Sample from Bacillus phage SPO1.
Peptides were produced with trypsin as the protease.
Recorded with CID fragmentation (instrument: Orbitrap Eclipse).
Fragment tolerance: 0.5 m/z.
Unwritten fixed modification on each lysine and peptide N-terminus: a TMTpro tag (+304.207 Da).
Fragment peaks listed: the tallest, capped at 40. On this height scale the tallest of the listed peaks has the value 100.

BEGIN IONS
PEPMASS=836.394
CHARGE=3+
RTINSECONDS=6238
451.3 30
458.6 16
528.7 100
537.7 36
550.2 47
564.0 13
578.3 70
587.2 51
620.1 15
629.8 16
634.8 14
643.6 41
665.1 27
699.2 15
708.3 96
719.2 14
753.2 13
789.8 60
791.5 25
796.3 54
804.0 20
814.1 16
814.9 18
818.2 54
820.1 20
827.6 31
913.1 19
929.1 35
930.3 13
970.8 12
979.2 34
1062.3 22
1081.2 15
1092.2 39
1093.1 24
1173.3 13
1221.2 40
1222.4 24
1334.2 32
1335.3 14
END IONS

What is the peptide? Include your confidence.
ETHEDGTVIEYTYDGFGNR, 0.99

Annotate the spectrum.
458.6 b5++, 550.2 y5, 587.2 b8++, 634.8 b9-H2O++, 643.6 b9++, 665.1 y6, 699.2 b10-H2O++, 708.3 b10++, 789.8 b11++, 796.3 y14++, 929.1 y8, 930.3 y8 M+1, 979.2 b14++, 1081.2 b16++, 1092.2 y9, 1093.1 y9 M+1, 1173.3 b8, 1221.2 y10, 1222.4 y10 M+1, 1334.2 y11, 1335.3 y11 M+1

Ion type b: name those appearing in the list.
b5, b8, b9, b10, b11, b14 and b16.